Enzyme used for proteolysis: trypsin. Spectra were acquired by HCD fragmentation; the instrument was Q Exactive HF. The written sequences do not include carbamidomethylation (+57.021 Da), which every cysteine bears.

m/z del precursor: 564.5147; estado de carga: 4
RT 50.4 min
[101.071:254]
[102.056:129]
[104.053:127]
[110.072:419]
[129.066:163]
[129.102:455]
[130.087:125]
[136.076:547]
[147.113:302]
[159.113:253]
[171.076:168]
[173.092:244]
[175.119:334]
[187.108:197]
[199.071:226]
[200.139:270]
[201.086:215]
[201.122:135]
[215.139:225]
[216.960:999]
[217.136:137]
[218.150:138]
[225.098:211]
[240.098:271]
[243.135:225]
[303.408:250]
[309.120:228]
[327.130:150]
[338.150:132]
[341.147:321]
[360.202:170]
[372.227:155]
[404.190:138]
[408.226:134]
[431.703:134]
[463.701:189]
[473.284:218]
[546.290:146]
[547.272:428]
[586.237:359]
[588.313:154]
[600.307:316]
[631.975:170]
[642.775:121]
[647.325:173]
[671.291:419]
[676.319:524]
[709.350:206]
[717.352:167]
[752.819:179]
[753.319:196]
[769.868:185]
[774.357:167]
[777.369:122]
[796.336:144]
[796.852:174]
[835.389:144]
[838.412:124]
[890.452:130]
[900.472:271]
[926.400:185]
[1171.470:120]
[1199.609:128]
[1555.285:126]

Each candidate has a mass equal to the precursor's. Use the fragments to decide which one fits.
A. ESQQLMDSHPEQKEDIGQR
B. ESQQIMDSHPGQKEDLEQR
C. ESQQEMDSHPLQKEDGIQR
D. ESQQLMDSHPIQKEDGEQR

The answer is ESQQLMDSHPEQKEDIGQR, option A. The number of matched b and y ions is 10 for A, 6 for B, 5 for C and 6 for D.

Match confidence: 99%
Peaks accounted for: 101.07 Imm-Q | 102.06 a1 | 104.05 Imm-M | 110.07 Imm-H | 175.12 y1 | 199.07 b2-18 | 327.13 b3-18 | 360.20 y3 | 473.28 y4 | 588.31 y5 | 600.31 y10^2+ | 709.35 y18^3+ | 717.35 y6 | 769.87 y13^2+ | 835.39 y14^2+ | 1199.61 y10